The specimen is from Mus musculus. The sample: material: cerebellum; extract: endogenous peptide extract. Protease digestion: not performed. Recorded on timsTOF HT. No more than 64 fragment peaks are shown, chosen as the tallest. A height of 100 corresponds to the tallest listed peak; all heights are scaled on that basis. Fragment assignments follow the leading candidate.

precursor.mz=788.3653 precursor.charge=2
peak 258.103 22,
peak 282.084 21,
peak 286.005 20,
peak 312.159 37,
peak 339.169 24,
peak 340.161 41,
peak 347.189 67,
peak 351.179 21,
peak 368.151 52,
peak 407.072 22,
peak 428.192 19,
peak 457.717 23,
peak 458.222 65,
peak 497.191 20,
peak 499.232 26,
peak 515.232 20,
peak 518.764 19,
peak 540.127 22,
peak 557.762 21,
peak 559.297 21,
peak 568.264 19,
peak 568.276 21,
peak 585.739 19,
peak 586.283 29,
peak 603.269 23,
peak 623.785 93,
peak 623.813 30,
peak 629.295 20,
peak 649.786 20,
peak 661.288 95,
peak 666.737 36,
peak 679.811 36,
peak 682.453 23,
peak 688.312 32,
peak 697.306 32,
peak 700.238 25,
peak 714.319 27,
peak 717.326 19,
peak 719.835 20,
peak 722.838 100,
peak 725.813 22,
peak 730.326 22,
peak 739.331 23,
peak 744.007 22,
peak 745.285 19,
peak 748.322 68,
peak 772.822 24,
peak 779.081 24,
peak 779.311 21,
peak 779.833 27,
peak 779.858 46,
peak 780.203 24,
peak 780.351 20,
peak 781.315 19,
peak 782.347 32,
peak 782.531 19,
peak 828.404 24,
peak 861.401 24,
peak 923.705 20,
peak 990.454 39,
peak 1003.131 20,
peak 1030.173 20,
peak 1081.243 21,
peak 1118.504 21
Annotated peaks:
| m/z | ion |
|---|---|
| 312.16 | b3-H2O |
| 458.22 | b4 |
| 568.28 | b6-H2O |
| 586.28 | b6 |
| 623.79 | y11++ |
| 661.29 | y5 |
| 688.31 | y12++ |
| 697.31 | b7-H2O |
| 730.33 | y13-NH3++ |
| 748.32 | y6 |
| 779.86 | parent-NH3++ |
| 828.40 | b8 |
| 861.40 | y7 |
| 990.45 | y8 |
| 1118.50 | y10 |
What it could be: {"VTEQGAELSNEERN": "99%"}
Calculated mass: 1574.7172 Da; Intensity explained: 34%; Backbone bonds with an ion: 7 of 13; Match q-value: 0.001